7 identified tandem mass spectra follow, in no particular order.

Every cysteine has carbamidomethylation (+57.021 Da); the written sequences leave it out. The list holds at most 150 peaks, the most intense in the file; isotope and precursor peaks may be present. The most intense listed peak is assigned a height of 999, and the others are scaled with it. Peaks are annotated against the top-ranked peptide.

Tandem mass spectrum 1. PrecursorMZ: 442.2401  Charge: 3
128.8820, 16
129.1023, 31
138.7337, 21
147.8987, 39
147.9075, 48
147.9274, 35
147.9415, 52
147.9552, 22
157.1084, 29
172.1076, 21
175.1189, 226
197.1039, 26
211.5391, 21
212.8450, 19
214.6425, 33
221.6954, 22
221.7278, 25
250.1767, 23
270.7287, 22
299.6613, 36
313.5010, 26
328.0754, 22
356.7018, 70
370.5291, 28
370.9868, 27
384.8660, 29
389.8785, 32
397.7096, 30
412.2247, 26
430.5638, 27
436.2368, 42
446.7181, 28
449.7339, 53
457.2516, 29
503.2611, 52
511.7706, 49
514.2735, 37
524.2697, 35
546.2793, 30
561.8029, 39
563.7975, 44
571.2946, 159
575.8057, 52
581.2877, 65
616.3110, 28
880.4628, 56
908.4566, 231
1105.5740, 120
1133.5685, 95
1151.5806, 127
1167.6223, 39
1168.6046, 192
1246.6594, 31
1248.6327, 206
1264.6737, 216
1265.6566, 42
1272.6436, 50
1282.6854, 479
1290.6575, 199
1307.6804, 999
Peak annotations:
y1 +R 175.1189
y4 +GPQ 457.2516
y5 +G 514.2735
y6 +G 571.2946
y10++ 449.7339
y13 +GGR 1168.6046
b7++ 299.6613
b12++ 511.7706
b13++ +Q 575.8057
y1-H2O 157.1084
y13-NH3 1151.5806
b2-NH3 197.1039
b6-NH3 524.2697
b7-NH3 581.2877
b9-NH3++ 397.7096
b11-NH3 908.4566
b12-NH3++ 503.2611
b13-NH3 1133.5685
precursor-H2O+++ 436.2368
ID: RGGRGGGRGGGPQR
Probability correct: 99%
Runners-up: n/a

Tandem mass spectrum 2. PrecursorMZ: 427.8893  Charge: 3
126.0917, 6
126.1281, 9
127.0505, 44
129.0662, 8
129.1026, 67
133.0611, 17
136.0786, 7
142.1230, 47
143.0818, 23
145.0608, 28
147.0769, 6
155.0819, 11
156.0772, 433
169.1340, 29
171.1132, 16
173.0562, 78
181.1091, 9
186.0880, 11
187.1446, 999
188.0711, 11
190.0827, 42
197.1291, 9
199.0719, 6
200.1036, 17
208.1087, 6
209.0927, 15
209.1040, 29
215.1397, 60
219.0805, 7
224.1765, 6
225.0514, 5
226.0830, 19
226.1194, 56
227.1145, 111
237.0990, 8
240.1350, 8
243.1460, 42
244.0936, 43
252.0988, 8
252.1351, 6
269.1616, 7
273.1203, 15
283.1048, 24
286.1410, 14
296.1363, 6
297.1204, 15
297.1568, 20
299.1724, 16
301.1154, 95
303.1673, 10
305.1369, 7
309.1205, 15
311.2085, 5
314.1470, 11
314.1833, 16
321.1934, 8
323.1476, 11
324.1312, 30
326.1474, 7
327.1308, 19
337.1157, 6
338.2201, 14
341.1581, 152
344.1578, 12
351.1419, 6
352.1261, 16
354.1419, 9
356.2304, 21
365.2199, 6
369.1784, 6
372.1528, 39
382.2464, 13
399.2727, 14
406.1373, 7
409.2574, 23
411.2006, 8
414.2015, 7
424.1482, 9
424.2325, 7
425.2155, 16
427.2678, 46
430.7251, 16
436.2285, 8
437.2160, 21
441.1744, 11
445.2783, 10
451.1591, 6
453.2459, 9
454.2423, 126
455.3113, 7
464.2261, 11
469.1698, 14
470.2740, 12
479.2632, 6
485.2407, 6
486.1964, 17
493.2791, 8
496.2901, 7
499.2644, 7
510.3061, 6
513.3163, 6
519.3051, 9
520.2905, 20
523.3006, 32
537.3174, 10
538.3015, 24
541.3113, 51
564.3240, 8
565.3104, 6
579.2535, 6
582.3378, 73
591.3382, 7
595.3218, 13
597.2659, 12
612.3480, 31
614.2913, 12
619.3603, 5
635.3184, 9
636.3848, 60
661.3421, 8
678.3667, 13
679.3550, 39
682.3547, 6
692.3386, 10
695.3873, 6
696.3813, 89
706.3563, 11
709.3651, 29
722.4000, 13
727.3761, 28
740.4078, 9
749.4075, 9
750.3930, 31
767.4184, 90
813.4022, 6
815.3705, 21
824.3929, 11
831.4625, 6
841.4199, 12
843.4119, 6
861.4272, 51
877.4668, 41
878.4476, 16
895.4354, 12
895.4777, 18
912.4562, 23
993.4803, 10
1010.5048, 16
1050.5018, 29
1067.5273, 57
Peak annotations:
y1 +H 156.0772
y2 +A 227.1145
y3 +N 341.1581
y4 +I 454.2423
y5 +K 582.3378
y6 +N 696.3813
y7 +A 767.4184
y8 +Q 895.4777
y9 +D 1010.5048
y10 +G 1067.5273
b2 +TL 215.1397
y2-H2O 209.1040
y3-H2O 323.1476
y3-NH3 324.1312
y4-H2O 436.2285
y4-NH3 437.2160
y5-NH3 565.3104
y6-NH3 679.3550
y7-NH3 750.3930
y8-NH3 878.4476
y9-NH3 993.4803
y10-NH3 1050.5018
b2-H2O 197.1291
b4-H2O 369.1784
a2 187.1446
internal GD-CO 145.0608
internal LG 171.1132
internal GD 173.0562
internal AN 186.0880
internal QA 200.1036
internal NK 243.1460
internal DQ 244.0936
internal LGD 286.1410
internal INA 299.1724
internal GDQ 301.1154
internal QAN 314.1470
internal ANK 314.1833
internal NKI 356.2304
internal GDQA 372.1528
internal LGDQ 414.2015
internal ANKI 427.2678
internal NKIN 470.2740
ID: TLGDQANKINAH
Probability correct: 99%
Runners-up: n/a

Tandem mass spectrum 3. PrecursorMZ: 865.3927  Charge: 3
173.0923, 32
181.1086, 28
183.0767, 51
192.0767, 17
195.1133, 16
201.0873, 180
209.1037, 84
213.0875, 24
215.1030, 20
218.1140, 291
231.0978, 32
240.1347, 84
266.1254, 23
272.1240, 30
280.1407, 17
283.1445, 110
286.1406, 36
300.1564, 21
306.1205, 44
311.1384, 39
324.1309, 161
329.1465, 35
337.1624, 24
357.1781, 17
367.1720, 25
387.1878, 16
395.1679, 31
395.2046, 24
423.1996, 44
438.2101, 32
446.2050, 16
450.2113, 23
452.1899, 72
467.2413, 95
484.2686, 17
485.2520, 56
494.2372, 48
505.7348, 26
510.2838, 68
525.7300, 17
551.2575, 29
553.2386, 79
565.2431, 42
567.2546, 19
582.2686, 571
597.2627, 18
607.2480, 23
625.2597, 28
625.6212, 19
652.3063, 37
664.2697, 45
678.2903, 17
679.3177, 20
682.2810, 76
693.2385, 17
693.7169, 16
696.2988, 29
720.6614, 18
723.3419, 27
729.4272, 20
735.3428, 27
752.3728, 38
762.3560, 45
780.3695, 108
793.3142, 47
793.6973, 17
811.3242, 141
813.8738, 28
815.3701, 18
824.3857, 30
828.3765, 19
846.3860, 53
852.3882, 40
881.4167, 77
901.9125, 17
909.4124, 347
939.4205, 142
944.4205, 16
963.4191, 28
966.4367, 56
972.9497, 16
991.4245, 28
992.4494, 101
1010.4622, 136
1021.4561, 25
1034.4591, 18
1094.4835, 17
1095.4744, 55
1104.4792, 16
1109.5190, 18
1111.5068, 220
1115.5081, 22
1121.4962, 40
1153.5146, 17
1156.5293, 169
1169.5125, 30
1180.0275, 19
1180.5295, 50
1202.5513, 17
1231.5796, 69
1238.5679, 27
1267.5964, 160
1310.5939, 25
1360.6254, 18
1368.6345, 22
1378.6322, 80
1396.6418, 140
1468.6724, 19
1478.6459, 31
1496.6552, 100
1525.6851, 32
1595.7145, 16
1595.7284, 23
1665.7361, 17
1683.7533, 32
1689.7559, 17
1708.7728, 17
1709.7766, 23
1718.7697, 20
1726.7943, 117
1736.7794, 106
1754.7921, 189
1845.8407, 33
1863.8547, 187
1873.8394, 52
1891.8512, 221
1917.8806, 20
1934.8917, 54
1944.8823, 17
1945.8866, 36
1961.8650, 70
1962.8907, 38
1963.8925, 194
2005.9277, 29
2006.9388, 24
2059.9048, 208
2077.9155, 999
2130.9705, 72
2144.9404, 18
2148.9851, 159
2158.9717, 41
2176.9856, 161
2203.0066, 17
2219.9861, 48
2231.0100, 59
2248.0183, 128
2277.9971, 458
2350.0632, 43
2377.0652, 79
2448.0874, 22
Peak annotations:
y2 +AQ 218.1140
b2 +FY 311.1384
b3 +R 467.2413
b4 +D 582.2686
b5 +P 679.3177
b6 +T 780.3695
b7 +E 909.4124
b8 +T 1010.4622
b8++ 505.7348
b10 +EK 1267.5964
b11 +E 1396.6418
b12 +E 1525.6851
b13++ +T 813.8738
b14 +G 1683.7533
b15 +A 1754.7921
b16 +H 1891.8512
b18 +AD 2077.9155
b19 +V 2176.9856
b20 +A 2248.0183
b21 +E 2377.0652
b22 +A 2448.0874
y2-NH3 201.0873
y3-H2O 329.1465
y12-H2O 1180.5295
b3-NH3 450.2113
b4-NH3 565.2431
b6-H2O 762.3560
b7-H2O++ 446.2050
b8-H2O 992.4494
b9-H2O 1121.4962
b11-H2O 1378.6322
b14-H2O 1665.7361
b15-H2O 1736.7794
b16-H2O 1873.8394
b17-H2O 1944.8823
b17-H2O++ 972.9497
b18-H2O 2059.9048
b19-H2O 2158.9717
b20-NH3 2231.0100
b20-H2O++ 1115.5081
b21-H2O++ 1180.0275
a2 283.1445
a6 752.3728
a7 881.4167
a15 1726.7943
a16 1863.8547
a19 2148.9851
internal AH-CO 181.1086
internal AH 209.1037
internal DP 213.0875
internal DV 215.1030
internal TE 231.0978
internal GAH 266.1254
internal AEA 272.1240
internal AHA 280.1407
internal ADV 286.1406
internal VAE 300.1564
internal HAD 324.1309
internal GAHA 337.1624
internal ADVA 357.1781
internal TGAH 367.1720
internal EKE 387.1878
internal AHAD 395.1679
internal HADV 423.1996
b17-H2O iso1 1945.8866
ID: FYRDPTETEKEETGAHADVAEAQ
Probability correct: 99%
Runners-up: n/a

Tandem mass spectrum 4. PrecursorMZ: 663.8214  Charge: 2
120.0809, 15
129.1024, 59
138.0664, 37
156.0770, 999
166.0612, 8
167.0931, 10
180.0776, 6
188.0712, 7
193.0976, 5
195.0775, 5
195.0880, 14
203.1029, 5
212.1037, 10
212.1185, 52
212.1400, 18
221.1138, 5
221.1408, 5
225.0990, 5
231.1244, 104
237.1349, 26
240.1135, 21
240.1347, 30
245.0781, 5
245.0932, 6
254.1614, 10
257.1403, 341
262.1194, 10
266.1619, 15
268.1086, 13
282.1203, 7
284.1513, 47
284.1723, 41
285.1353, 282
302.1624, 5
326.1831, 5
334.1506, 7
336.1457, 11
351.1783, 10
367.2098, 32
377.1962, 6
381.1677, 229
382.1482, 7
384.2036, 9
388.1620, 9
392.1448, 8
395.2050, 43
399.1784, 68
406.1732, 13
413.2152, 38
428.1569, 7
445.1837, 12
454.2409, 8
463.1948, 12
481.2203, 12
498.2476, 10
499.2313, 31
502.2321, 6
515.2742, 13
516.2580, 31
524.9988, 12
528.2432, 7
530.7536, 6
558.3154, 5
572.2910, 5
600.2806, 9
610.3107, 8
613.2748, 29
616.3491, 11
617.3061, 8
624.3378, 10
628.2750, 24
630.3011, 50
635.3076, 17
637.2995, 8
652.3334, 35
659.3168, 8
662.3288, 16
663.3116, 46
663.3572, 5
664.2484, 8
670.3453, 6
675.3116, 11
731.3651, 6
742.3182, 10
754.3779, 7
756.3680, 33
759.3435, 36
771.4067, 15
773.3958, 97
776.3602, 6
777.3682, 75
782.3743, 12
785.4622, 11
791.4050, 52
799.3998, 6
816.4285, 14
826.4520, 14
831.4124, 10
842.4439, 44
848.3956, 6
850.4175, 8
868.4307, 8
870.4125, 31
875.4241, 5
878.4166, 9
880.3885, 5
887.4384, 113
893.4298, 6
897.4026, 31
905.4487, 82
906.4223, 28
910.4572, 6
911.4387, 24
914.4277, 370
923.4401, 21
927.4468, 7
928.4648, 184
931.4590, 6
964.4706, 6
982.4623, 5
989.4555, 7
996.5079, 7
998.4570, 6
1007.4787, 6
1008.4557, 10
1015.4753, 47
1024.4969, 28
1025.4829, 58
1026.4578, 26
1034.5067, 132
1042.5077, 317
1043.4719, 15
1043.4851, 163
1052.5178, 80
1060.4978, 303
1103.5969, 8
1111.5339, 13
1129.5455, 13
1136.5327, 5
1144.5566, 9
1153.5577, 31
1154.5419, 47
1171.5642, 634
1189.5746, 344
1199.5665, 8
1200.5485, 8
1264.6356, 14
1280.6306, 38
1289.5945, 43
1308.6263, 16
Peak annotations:
y1 +H 156.0770
y2 +K 284.1723
y3 +E 413.2152
y4 +D 528.2432
y5 +F 675.3116
y6 +R 831.4124
y7 +P 928.4648
y8 +N 1042.5077
y9 +F 1189.5746
b2 +HF 285.1353
b3 +N 399.1784
b5 +PR 652.3334
b6 +F 799.3998
b7 +D 914.4277
b8 +E 1043.4719
b9 +K 1171.5642
y1-H2O 138.0664
y2-H2O 266.1619
y3-H2O 395.2050
y7-H2O 910.4572
y7-NH3 911.4387
y8-H2O 1024.4969
y8-NH3 1025.4829
b3-H2O 381.1677
b3-NH3 382.1482
b5-NH3 635.3076
b6-NH3 782.3743
b7-NH3 897.4026
b9-H2O 1153.5577
b9-NH3 1154.5419
a2 257.1403
a5 624.3378
a6 771.4067
a8 1015.4753
internal NP 212.1037
internal DE 245.0781
internal PR 254.1614
internal FN 262.1194
internal FDE 392.1448
internal FNPR 515.2742
internal PRFD 516.2580
internal PRFDEK 773.3958
F immonium 120.0809
ID: HFNPRFDEKH
Probability correct: 99%
Runners-up: n/a

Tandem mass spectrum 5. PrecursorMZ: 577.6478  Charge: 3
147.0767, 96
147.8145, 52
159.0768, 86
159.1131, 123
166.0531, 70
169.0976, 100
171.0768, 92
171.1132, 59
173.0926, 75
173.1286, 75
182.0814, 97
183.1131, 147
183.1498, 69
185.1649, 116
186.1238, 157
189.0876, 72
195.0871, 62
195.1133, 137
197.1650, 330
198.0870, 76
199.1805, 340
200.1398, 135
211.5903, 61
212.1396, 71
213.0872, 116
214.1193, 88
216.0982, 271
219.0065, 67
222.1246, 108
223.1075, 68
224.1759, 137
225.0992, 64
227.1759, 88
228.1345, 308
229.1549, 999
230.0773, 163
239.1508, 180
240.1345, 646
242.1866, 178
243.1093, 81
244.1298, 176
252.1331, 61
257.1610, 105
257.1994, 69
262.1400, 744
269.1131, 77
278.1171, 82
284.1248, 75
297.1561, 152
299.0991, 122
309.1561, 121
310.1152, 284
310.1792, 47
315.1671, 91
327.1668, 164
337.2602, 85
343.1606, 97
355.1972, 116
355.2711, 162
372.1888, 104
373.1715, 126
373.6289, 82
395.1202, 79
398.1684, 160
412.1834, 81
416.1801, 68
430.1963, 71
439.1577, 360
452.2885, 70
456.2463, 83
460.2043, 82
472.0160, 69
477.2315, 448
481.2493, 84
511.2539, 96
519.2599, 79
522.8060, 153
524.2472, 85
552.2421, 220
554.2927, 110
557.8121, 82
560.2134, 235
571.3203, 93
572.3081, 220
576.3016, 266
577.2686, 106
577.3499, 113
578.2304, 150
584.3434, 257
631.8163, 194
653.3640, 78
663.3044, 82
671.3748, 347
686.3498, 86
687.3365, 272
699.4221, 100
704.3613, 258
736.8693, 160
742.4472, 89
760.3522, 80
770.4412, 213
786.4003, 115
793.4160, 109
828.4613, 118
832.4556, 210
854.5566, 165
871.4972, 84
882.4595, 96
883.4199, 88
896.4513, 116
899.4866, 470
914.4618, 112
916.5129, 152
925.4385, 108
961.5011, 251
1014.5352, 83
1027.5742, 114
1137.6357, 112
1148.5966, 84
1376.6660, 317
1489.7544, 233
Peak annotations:
y2 +KD 262.1400
y4 +SQ 477.2315
y6 +QV 704.3613
y7 +K 832.4556
y8 +E 961.5011
y8++ 481.2493
y11++ +DSV 631.8163
y12 +N 1376.6660
y13 +I 1489.7544
b2 +KL 242.1866
b3 +I 355.2711
b5 +ND 584.3434
b6 +S 671.3748
b7 +V 770.4412
b8 +E 899.4866
b9 +K 1027.5742
y2-H2O 244.1298
y3-H2O 372.1888
y3-NH3 373.1715
y4-NH3 460.2043
y6-H2O 686.3498
y6-NH3 687.3365
y13-NH3++ 736.8693
y14-NH3++ 793.4160
b2-H2O 224.1759
b3-H2O 337.2602
b4-NH3 452.2885
b6-H2O 653.3640
b8-NH3 882.4595
b10-H2O 1137.6357
a7 742.4472
internal QVS-H2O 297.1561
internal QVS 315.1671
internal IND 343.1606
internal NDSV 416.1801
internal INDS 430.1963
internal LIND 456.2463
ID: KLINDSVEKQVSQKD
Probability correct: 99%
Runners-up: n/a

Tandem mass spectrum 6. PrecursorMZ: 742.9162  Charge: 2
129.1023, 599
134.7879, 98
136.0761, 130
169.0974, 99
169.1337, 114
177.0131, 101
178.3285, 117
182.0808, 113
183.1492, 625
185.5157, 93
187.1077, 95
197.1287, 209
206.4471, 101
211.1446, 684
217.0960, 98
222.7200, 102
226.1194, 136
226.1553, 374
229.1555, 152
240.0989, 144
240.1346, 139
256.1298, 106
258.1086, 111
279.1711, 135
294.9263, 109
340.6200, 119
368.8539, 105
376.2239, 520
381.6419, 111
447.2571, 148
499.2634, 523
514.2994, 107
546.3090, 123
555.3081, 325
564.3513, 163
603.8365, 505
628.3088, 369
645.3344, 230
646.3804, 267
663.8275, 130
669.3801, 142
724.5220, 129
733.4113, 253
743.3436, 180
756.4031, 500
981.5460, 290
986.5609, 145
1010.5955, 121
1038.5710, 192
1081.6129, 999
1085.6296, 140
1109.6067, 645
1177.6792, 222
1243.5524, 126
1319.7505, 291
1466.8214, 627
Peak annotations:
y2 +IF 279.1711
y3 +P 376.2239
y4 +A 447.2571
y9 986.5609
b4 499.2634
b5 +E 628.3088
b6 +K 756.4031
b8 +PK 981.5460
b9 +G 1038.5710
b10 +A 1109.6067
b10++ 555.3081
b11++ +P 603.8365
b12 +I 1319.7505
b10-H2O++ 546.3090
a10 1081.6129
internal GAP 226.1194
internal PKGAPI 564.3513
ID: QRVDEKPKGAPIF
Probability correct: 98%
Runners-up: n/a

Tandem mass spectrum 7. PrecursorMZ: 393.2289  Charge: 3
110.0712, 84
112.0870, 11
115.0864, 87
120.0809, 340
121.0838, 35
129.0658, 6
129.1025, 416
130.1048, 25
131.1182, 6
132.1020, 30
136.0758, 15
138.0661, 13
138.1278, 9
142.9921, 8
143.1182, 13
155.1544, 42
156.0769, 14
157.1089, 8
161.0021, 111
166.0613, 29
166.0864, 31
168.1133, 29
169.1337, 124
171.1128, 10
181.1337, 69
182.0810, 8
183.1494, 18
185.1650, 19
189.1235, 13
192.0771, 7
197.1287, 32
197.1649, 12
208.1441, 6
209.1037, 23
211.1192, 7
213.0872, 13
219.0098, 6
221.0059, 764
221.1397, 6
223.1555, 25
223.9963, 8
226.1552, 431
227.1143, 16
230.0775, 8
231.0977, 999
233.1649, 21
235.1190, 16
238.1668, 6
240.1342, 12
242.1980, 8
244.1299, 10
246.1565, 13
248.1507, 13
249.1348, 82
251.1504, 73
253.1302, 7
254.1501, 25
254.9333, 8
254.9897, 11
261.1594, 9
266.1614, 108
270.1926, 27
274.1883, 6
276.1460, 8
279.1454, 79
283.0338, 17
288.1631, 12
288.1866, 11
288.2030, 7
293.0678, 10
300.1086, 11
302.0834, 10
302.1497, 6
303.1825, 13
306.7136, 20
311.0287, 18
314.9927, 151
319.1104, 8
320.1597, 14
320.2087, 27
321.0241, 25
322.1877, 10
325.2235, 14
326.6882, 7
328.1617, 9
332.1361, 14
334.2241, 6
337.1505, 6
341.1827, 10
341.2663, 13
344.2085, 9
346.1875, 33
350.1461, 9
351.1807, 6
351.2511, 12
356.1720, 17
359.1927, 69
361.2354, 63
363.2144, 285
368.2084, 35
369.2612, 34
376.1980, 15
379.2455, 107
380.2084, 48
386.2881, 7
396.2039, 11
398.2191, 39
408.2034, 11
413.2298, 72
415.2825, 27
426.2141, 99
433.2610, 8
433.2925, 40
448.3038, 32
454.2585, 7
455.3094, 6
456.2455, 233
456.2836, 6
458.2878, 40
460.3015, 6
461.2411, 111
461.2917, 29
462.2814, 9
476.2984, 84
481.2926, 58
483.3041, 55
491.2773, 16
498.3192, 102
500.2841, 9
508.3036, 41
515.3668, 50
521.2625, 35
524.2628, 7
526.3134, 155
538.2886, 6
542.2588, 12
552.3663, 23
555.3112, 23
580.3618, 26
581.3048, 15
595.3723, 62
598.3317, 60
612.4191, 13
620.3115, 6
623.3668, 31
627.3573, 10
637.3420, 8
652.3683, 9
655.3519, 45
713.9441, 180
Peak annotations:
y2 +PD 231.0977
y3 +K 359.1927
y4 +P 456.2455
y5 +V 555.3112
y6 +P 652.3683
y6++ 326.6882
b2 +KH 266.1614
b3 +L 379.2455
b4 +F 526.3134
b5 +P 623.3668
y2-H2O 213.0872
y3-H2O 341.1827
y5-NH3 538.2886
b2-H2O 248.1507
b2-NH3 249.1348
b3-H2O 361.2354
b4-H2O 508.3036
b5-H2O++ 303.1825
a2 238.1668
a3 351.2511
a4 498.3192
a5 595.3723
internal VPK 325.2235
internal HLF 398.2191
H immonium 110.0712
F immonium 120.0809
F immonium iso1 121.0838
ID: KHLFPVPKPD
Probability correct: 99%
Runners-up: n/a

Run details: Sample species: Caenorhabditis elegans. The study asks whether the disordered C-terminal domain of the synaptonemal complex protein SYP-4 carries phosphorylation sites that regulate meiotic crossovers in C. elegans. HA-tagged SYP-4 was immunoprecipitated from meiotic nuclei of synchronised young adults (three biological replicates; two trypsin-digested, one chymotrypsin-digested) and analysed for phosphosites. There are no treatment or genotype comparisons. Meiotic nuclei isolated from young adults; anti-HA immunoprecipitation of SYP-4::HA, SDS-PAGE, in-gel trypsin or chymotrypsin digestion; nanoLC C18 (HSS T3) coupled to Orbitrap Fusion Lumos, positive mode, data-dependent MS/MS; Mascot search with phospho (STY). Protease used: chymotrypsin.